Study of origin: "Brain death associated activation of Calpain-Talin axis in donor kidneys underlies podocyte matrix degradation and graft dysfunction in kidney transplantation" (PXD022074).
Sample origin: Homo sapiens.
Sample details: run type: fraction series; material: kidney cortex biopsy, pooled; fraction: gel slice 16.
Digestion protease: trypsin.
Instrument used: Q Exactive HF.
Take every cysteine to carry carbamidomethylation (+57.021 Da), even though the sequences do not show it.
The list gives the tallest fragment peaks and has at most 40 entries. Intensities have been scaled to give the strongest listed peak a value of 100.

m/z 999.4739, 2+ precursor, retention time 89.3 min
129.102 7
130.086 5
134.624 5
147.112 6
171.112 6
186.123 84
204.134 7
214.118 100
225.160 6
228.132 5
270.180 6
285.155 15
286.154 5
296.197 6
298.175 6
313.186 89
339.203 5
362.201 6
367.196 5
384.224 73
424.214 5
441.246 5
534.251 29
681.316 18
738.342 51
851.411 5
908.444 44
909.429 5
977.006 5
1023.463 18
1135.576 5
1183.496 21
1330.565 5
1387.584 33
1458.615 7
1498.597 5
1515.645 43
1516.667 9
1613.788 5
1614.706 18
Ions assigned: y1 +K at 147.112; y3 +NT at 362.201; y5 +GD at 534.251; y6 +F at 681.316; y7 +G at 738.342; y8 +L at 851.411; y9 +G at 908.444; y10 +D at 1023.463; y11 +C at 1183.496; y12 +F at 1330.565; y13 +G at 1387.584; y14 +A at 1458.615; y15 +G at 1515.645; y16 +V at 1614.706; b2 +NV at 214.118; b3 +V at 313.186; b4 +A at 384.224; y1-H2O at 129.102; y1-NH3 at 130.086; y15-NH3 at 1498.597; b4-NH3 at 367.196; a2 at 186.123; internal VA at 171.112; internal AVG at 228.132; internal VVA at 270.180; internal VGAG at 285.155
First choice: NVVAVGAGFCDGLGFGDNTK 99%
Bond coverage: 16 of 19; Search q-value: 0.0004; From protein: Glycerol-3-phosphate dehydrogenase [NAD(+)], cytoplasmic (GPD1, P21695); Protein positions: 205-224; Neutral mass: 1996.933 Da